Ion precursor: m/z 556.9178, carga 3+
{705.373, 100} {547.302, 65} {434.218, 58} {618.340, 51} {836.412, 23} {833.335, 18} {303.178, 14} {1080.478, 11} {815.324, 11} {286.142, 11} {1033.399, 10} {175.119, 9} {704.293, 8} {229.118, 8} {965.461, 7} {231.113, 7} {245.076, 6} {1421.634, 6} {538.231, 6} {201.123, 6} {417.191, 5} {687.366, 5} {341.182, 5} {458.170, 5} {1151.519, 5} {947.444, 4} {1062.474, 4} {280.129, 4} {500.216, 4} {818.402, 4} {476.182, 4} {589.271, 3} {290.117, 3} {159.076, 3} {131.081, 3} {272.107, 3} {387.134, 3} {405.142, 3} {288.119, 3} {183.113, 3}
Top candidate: LDGMTADEMSALMQR, 99%
Molecular formula: C66H113N19O25S3; Calculated monoisotopic mass: 1667.7317 Da; Explained intensity: 92%; Order taken from the database: L1-D2, M4-T5
Fragment matches:
y6 705.373
y4 547.302
y3 434.218
y5 618.340
y7 836.412
b8 833.335
y2 303.178
y9 1080.478
b8-H2O 815.324
b3 286.142
b10-H2O 1033.399
y1 175.119
b7 704.293
b2 229.118
y8 965.461
internal-DE 245.076
a2 201.123
y3-NH3 417.191
y6-H2O 687.366
y10 1151.519
y8-H2O 947.444
y9-H2O 1062.474
b5-H2O 500.216
y7-H2O 818.402
b6 589.271
internal-GMT 290.117
internal-SA 159.076
internal-SA-CO 131.081
internal-GMT-H2O 272.107
internal-DGMT 405.142
internal-TAD 288.119

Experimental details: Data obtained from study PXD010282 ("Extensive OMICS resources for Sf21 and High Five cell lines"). Species listed for the study: Spodoptera frugiperda and Trichoplusia ni. Conditions of this sample: strain: High Five; material: cells; extract: tryptic peptides, high pH reversed-phase prefractionated; method: MaxQuant Andromeda peak list, HCD FTMS. The proteins were cleaved with trypsin. Where isotope peaks gave a fragment's charge, it was converted to its singly charged m/z.